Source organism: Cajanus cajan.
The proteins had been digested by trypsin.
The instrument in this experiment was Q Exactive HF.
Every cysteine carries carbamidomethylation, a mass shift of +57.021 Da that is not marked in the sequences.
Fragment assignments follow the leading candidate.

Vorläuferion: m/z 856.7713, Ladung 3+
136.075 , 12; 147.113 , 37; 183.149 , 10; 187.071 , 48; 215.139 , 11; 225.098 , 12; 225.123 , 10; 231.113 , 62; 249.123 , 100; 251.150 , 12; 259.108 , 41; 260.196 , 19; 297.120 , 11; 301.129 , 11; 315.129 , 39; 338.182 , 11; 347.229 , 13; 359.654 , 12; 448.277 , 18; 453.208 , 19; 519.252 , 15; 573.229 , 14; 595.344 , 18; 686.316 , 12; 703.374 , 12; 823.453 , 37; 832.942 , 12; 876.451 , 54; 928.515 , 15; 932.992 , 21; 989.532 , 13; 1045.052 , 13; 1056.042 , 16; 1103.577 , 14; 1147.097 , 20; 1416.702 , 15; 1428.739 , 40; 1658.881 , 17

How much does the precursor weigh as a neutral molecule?
The m/z less the proton mass (1.00728), all multiplied by 3, is 2567.292 Da.

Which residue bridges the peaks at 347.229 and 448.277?
Difference 101.048, in line with threonine (T) (residue mass 101.048).

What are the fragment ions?
mz,ion
147.113,y1
187.071,internal GE
225.098,internal SH
249.123,a2
259.108,b2-H2O
260.196,y2
297.120,internal GEQ-H2O
315.129,internal GEQ
338.182,internal ISH
347.229,y3
448.277,y4
453.208,internal HVDT
573.229,b5-H2O
595.344,y5
686.316,b6-H2O
823.453,y7
832.942,y14++
876.451,y15++
932.992,y16++
989.532,y17++
1045.052,y18-NH3++
1428.739,y12

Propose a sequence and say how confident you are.
EFGEQLISHVDTFNKDLFTSLK
Est. probability: 99%

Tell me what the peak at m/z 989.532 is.
The peak at m/z 989.532 is assigned to y17++, which represents the last 17 residues (LISHVDTFNKDLFTSLK), charge 2+.

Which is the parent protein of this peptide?
glutathione transferase (KK1_041114, A0A151R558), residues 144 to 165.

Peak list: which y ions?
y1, y2, y3, y4, y5, y7, y12, y14, y15, y16 and y17.